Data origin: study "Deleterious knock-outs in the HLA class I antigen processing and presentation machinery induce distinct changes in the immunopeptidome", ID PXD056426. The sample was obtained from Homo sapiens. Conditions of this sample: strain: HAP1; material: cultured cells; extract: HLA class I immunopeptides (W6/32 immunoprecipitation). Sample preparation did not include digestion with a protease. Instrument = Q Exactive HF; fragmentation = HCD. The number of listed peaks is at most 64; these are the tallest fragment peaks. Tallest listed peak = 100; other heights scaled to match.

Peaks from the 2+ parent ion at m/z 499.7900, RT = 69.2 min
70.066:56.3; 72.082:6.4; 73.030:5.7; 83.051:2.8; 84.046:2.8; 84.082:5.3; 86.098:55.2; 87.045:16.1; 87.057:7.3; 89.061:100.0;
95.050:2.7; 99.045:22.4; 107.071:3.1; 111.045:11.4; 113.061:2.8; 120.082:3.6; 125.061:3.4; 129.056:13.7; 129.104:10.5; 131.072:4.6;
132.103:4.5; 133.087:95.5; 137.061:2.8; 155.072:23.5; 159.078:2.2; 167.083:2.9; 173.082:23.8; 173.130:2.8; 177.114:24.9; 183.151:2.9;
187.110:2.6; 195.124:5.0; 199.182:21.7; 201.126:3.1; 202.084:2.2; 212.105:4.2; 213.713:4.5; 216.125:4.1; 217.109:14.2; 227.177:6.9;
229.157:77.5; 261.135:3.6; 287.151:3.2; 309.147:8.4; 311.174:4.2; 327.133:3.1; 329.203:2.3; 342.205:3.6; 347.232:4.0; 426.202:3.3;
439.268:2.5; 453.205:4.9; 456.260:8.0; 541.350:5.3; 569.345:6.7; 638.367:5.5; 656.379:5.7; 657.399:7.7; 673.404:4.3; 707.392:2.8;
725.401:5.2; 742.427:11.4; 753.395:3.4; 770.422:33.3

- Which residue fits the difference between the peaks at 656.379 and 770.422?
  For a gap of 114.043, the match is asparagine (N), with residue mass 114.043.

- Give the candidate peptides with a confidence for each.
  REIGISNPL (99%)

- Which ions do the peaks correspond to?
  - 70.07: imm P
- 84.05: imm E-18
- 86.10: imm L/I
- 87.06: imm N
- 132.10: y1
- 229.16: y2
- 456.26: b4
- 541.35: a5
- 569.35: b5
- 638.37: b6-18
- 656.38: b6
- 742.43: a7
- 753.40: b7-17
- 770.42: b7

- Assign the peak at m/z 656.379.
  Peak m/z 656.379 -> b6: the first 6 residues (REIGIS), charge 1+.

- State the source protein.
  Liprin-alpha-3 (PPFIA3, O75145), residues 881 to 889 (shared; other genes: 2).

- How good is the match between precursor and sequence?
  The error is +9.8 ppm relative to the theoretical m/z of 499.7851.